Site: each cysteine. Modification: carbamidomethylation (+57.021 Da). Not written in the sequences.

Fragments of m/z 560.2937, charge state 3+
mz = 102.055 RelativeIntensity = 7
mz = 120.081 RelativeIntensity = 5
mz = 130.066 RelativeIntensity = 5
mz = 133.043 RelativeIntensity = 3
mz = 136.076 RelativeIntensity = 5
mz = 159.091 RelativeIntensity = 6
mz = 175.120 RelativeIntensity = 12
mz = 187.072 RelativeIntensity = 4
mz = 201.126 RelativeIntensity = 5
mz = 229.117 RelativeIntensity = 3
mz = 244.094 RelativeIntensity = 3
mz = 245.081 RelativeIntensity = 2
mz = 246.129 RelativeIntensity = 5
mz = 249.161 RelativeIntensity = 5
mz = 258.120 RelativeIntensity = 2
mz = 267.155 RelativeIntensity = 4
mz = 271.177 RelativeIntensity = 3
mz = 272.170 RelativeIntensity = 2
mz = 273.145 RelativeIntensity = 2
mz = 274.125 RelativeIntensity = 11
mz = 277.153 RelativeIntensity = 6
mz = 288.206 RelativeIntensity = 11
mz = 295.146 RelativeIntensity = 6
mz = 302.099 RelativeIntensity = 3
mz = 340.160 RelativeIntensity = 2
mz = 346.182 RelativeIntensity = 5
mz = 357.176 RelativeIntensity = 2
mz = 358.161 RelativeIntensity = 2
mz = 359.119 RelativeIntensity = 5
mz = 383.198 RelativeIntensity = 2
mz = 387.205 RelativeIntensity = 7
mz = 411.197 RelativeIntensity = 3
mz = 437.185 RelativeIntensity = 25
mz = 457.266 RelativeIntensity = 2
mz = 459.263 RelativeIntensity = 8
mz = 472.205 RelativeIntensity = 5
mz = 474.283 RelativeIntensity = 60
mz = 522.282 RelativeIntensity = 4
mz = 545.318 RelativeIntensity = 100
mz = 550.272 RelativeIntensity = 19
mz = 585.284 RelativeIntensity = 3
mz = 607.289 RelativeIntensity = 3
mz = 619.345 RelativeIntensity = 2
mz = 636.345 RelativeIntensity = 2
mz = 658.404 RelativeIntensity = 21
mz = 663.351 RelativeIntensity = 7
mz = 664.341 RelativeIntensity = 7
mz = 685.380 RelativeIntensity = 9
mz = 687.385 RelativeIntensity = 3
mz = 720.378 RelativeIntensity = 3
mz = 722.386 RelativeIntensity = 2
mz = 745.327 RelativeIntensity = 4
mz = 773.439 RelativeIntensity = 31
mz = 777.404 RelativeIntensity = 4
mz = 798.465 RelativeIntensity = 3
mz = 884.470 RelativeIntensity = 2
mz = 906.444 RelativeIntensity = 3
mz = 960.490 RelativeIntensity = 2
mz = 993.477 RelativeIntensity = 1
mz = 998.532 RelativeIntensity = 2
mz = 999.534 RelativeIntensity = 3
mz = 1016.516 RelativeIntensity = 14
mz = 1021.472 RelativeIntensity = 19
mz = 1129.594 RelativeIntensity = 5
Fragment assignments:
y1 +R: 175.120
y2 +I: 288.206
y3 +W: 474.283
y4 +A: 545.318
y5 +L: 658.404
y6 +D: 773.439
y9 +GGE: 1016.516
y10 +L: 1129.594
b2 +YI: 277.153
b3 +C: 437.185
b4 +I: 550.272
b5 +L: 663.351
b6 +G: 720.378
b7 +G: 777.404
b8 +E: 906.444
b9 +D: 1021.472
y2-NH3: 271.177
y7-H2O: 884.470
a2: 249.161
a9: 993.477
internal GE: 187.072
internal DL-CO: 201.126
internal DL: 229.117
internal GGE: 244.094
internal IC-CO: 246.129
internal IC: 274.125
internal GED: 302.099
internal LGGE: 357.176
internal EDL: 358.161
internal GGED: 359.119
internal ICI: 387.205
immonium E: 102.055
immonium C(cam): 133.043
immonium Y: 136.076
immonium W: 159.091
Plausible peptides:
  YICILGGEDLAWIR - high
Molecular formula: C77H119N19O21S | Bond coverage: 12 of 13 | Organism: Cucumis melo | Order not shown by the fragments: Y1-I2

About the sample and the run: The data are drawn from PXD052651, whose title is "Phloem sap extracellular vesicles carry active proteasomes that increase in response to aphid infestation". Organism: Cucumis melo var. momordica. Phloem sap EVs purified, processed by automated SP3 on carboxylate magnetic beads, trypsin digested; nanoLC C18 60 min gradient on TripleTOF 6600plus, data-dependent acquisition. Recorded for this sample: material: phloem sap extracellular vesicles. Enzymatic digestion was performed using trypsin. Tandem mass spectra were obtained on TripleTOF 5600.